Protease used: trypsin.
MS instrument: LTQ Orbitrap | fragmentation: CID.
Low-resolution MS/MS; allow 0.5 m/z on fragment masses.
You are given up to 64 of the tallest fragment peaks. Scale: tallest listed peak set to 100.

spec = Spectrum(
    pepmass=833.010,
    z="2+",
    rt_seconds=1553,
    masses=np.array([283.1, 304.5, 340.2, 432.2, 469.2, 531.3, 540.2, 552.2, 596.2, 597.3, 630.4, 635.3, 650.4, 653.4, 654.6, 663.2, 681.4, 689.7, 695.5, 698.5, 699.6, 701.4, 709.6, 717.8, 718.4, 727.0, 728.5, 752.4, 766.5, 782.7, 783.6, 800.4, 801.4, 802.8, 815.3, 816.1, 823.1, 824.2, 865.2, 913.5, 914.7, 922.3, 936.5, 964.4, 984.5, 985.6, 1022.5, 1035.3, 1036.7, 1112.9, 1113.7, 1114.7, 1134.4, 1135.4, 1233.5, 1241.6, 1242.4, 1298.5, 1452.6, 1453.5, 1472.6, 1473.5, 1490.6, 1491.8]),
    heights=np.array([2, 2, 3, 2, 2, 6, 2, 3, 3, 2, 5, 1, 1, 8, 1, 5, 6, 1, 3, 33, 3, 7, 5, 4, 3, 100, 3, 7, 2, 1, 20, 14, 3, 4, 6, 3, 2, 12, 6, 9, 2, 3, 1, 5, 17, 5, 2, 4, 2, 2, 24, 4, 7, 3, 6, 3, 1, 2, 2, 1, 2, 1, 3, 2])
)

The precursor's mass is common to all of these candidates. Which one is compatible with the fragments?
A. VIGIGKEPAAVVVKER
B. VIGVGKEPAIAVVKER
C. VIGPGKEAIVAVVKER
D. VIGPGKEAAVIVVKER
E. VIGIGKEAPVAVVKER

Answer: C
Ion matches (b and y): 17 for A, 15 for B, 24 for C, 22 for D and 17 for E.

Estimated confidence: 0.99
Identified fragments:
432.2	y3
531.3	y4
552.2	b6
630.4	y5
653.4	a7
663.2	b7-H2O
681.4	b7
698.5	y13++
701.4	y6
727.0	y14++
752.4	b8
783.6	y15++
800.4	y7
801.4	y7 isotope
824.2	prec-H2O++
865.2	b9
913.5	y8
964.4	b10
984.5	y9
985.6	y9 isotope
1113.7	y10
1114.7	y10 isotope
1134.4	b12
1135.4	b12 isotope
1233.5	b13
1241.6	y11
1242.4	y11 isotope
1452.6	y14
1453.5	y14 isotope